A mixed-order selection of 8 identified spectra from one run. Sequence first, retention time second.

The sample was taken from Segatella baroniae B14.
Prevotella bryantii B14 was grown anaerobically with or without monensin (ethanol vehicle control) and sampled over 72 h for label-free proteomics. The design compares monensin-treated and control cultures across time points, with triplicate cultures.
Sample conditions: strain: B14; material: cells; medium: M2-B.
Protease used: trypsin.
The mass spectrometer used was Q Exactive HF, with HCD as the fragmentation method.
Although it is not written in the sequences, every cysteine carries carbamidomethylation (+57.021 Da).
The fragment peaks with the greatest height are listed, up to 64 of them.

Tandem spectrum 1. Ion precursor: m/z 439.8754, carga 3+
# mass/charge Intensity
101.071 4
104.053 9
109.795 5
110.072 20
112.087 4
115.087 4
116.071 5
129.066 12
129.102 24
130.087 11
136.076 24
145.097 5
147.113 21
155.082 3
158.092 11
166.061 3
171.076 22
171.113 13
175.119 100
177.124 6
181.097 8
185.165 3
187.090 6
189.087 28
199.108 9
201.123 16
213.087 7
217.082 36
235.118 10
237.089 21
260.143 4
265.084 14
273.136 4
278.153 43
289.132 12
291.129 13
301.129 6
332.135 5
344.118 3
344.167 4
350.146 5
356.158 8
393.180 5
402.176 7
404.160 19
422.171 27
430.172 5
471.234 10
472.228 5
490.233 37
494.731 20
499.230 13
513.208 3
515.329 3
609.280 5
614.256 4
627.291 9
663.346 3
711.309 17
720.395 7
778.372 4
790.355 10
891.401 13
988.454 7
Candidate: TDIPTYHPDMK 0.99
Peaks accounted for:
y1	147.11
y2	278.15
y3	393.18
y4	490.23
y5	627.29
y6	790.36
y7	891.40
y8	988.45
y8++	494.73
b2	217.08
y1-H2O	129.10
y1-NH3	130.09
y2-H2O	260.14
y5-H2O	609.28
a2	189.09
int HPD	350.15
int TYH	402.18
int PTYH	499.23
int YHPD	513.21
int PTYHPD	711.31
imm M	104.05
imm H	110.07
imm Y	136.08
Retention time: 46.6 min

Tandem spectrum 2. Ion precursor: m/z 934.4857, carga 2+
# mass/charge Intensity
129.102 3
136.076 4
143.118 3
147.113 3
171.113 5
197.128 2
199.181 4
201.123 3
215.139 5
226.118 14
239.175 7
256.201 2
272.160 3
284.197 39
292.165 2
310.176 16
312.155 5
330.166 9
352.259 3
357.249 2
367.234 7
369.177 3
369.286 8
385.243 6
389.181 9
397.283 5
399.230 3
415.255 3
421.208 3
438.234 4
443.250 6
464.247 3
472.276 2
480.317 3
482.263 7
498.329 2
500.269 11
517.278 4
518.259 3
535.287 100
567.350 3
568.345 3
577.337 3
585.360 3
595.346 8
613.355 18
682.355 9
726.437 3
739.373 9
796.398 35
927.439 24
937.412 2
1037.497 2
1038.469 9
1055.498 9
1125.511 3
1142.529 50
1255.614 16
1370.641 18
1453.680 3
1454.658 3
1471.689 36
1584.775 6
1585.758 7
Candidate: LGIITDISQMGGFPQYK 0.99
Peaks accounted for:
y1	147.11
y2	310.18
y3	438.23
y4	535.29
y5	682.36
y6	739.37
y7	796.40
y8	927.44
y9	1055.50
y10	1142.53
y11	1255.61
y12	1370.64
y13	1471.69
y14	1584.78
b2	171.11
b3	284.20
b4	397.28
b5	498.33
b6	613.36
b7	726.44
y1-H2O	129.10
y2-H2O	292.17
y3-NH3	421.21
y4-H2O	517.28
y4-NH3	518.26
y9-NH3	1038.47
y10-NH3	1125.51
y13-H2O	1453.68
y13-NH3	1454.66
b5-H2O	480.32
b6-H2O	595.35
a2	143.12
a3	256.20
a4	369.29
a6	585.36
int IT-H2O	197.13
int IS	201.12
int IT	215.14
int PQ	226.12
int ITD-H2O	312.16
int ITD	330.17
int GIIT	385.24
int PQY	389.18
int IITD	443.25
imm Y	136.08
Retention time: 80.2 min

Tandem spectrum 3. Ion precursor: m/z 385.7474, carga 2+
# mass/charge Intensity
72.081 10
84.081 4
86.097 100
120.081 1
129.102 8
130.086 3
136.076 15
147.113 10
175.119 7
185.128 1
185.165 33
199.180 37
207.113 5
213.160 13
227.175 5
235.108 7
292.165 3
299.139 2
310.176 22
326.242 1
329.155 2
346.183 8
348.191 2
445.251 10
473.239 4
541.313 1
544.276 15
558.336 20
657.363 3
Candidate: LVLVGNR 0.98
Peaks accounted for:
y1	175.12
y3	346.18
y4	445.25
y5	558.34
b2	213.16
b3	326.24
y3-NH3	329.16
y5-NH3	541.31
a2	185.17
imm V	72.08
imm L/I	86.10
Retention time: 44.7 min

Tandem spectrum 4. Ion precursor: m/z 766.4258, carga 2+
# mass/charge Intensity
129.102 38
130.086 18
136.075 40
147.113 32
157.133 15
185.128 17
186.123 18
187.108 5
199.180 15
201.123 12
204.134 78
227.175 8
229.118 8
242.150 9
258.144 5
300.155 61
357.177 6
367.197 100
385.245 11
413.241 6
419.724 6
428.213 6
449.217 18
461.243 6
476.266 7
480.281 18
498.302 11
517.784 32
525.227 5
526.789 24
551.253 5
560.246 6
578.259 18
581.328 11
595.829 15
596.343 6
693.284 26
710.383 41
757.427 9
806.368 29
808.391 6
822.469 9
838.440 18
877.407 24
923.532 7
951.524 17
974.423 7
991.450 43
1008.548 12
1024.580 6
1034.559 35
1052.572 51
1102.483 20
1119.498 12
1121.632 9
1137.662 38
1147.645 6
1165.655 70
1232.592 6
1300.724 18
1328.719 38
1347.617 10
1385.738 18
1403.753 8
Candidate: IIDRPDQLTIYGK 0.99
Peaks accounted for:
y1	147.11
y2	204.13
y3	367.20
y4	480.28
y5	581.33
y7	822.47
y9	1034.56
y9++	517.78
y10++	595.83
b2	227.18
b4	498.30
b6	710.38
b7	838.44
b7++	419.72
b8	951.52
b8++	476.27
b9	1052.57
b9++	526.79
b10	1165.66
b11	1328.72
b12	1385.74
y1-H2O	129.10
y1-NH3	130.09
y2-H2O	186.12
y2-NH3	187.11
b10-H2O	1147.65
a2	199.18
a8	923.53
a9	1024.58
a10	1137.66
a11	1300.72
p-H2O++	757.43
int ID-CO	201.12
int ID	229.12
int QL	242.15
int DQL	357.18
imm Y	136.08
Retention time: 55.4 min

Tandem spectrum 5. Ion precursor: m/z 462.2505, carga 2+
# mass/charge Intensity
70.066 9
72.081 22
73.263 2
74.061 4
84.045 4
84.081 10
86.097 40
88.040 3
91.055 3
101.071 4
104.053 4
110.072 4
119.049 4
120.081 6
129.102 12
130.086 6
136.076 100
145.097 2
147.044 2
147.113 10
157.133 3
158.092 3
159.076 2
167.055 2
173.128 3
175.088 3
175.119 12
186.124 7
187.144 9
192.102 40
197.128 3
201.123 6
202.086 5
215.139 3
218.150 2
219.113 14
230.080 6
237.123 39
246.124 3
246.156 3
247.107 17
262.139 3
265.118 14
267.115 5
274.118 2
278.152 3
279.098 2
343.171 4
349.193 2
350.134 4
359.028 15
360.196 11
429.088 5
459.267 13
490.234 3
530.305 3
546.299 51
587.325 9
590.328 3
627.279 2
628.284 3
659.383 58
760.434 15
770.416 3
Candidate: YTLSVNAR 0.99
Peaks accounted for:
y1	175.12
y2	246.16
y3	360.20
y4	459.27
y5	546.30
y6	659.38
y7	760.43
b2	265.12
y1-NH3	158.09
y3-NH3	343.17
b2-H2O	247.11
a2	237.12
int LS-CO	173.13
int TL-CO	187.14
int TL-H2O	197.13
int LS	201.12
int TL	215.14
imm V	72.08
imm T	74.06
imm L/I	86.10
imm Y	136.08
Retention time: 44.2 min

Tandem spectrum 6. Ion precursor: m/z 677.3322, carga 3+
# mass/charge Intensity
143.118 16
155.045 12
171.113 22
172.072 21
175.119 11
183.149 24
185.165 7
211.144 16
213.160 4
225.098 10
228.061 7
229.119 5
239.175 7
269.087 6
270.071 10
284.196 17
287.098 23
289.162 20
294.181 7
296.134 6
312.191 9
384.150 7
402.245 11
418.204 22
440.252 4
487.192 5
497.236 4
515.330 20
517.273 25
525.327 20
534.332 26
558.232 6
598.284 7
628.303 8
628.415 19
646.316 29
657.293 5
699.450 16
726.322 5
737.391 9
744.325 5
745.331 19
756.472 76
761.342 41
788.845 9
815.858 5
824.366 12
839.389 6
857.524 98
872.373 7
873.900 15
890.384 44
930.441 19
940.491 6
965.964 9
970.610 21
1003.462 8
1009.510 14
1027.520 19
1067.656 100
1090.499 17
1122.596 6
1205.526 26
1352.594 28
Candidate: VALVASHFDSIEDEVENR 0.99
Peaks accounted for:
y1	175.12
y2	289.16
y3	418.20
y4	517.27
y5	646.32
y6	761.34
y7	890.38
y8	1003.46
y9	1090.50
y10	1205.53
y11	1352.59
y12++	745.33
y13++	788.85
y14++	824.37
y15++	873.90
y16++	930.44
y17++	965.96
b2	171.11
b3	284.20
b9	940.49
b10	1027.52
y5-H2O	628.30
y7-H2O	872.37
y14-NH3++	815.86
b10-H2O	1009.51
b11-H2O	1122.60
a2	143.12
int LV-CO	185.17
int LV	213.16
int SH	225.10
int EV	229.12
int ASH	296.13
int SHFD	487.19
Apparently also in the isolation window: NGDPLTGAIIQVR, 2+, precursor 677.38. Ions: b2 172.07, b3 287.10, b4 384.15, y3 402.25, b5 497.24, y4 515.33, b6 598.28, y5 628.42, y6 699.45, y7 756.47, y8 857.52, y10 1067.66
Retention time: 64.4 min

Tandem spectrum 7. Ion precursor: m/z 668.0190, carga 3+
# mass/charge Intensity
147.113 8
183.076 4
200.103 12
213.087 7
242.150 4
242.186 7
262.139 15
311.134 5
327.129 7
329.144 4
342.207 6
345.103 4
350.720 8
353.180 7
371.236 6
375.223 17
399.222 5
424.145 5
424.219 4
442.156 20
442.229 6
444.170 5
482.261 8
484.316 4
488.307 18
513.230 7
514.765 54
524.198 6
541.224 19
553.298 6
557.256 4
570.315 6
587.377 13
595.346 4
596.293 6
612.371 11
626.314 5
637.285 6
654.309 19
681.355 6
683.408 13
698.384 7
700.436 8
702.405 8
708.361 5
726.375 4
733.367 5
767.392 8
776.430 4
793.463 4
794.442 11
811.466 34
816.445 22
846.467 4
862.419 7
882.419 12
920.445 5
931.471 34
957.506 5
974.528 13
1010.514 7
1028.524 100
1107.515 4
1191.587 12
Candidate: LKELQAQYPDNDVILDK 0.99
Peaks accounted for:
y1	147.11
y2	262.14
y3	375.22
y4	488.31
y5	587.38
y6	702.41
y7	816.45
y8	931.47
y9	1028.52
y9++	514.77
y10	1191.59
y10++	596.29
b2	242.19
b4	484.32
b5	612.37
b6	683.41
b6++	342.21
b7	811.47
b8	974.53
y9-H2O	1010.51
b5-NH3	595.35
b7-H2O	793.46
b7-NH3	794.44
b8-NH3	957.51
int QA	200.10
int PD	213.09
int LQ	242.15
int PDN	327.13
int NDV	329.14
int DND	345.10
int PDND	442.16
int ELQA	442.23
int DNDV	444.17
int PDNDV	541.22
int PDNDVI	654.31
Retention time: 57.0 min

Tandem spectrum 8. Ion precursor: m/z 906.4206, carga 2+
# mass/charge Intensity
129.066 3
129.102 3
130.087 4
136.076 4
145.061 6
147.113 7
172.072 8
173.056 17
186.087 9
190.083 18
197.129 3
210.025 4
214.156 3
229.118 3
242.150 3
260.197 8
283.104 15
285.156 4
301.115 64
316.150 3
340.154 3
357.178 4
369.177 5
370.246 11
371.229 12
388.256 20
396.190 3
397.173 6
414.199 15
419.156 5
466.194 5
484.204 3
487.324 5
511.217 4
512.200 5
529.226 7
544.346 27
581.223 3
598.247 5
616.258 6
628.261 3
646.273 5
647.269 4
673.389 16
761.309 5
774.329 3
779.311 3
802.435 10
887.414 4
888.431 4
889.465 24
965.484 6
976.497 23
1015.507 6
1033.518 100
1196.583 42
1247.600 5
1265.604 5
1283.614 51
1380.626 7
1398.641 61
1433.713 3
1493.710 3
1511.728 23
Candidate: DGQLDSYGSSEEGVQIK 0.99
Peaks accounted for:
y1	147.11
y2	260.20
y3	388.26
y4	487.32
y5	544.35
y6	673.39
y7	802.44
y8	889.47
y9	976.50
y10	1033.52
y11	1196.58
y12	1283.61
y13	1398.64
y14	1511.73
b2	173.06
b3	301.12
b4	414.20
b5	529.23
b6	616.26
y1-H2O	129.10
y1-NH3	130.09
y3-H2O	370.25
y3-NH3	371.23
y10-H2O	1015.51
y12-H2O	1265.60
y13-H2O	1380.63
y14-H2O	1493.71
b3-H2O	283.10
b4-H2O	396.19
b4-NH3	397.17
b5-H2O	511.22
b5-NH3	512.20
b6-H2O	598.25
b7-H2O	761.31
a2	145.06
int GQ	186.09
int QL-CO	214.16
int LD	229.12
int QL	242.15
int GVQ	285.16
int LDS	316.15
int QLD	357.18
imm Y	136.08
Retention time: 51.3 min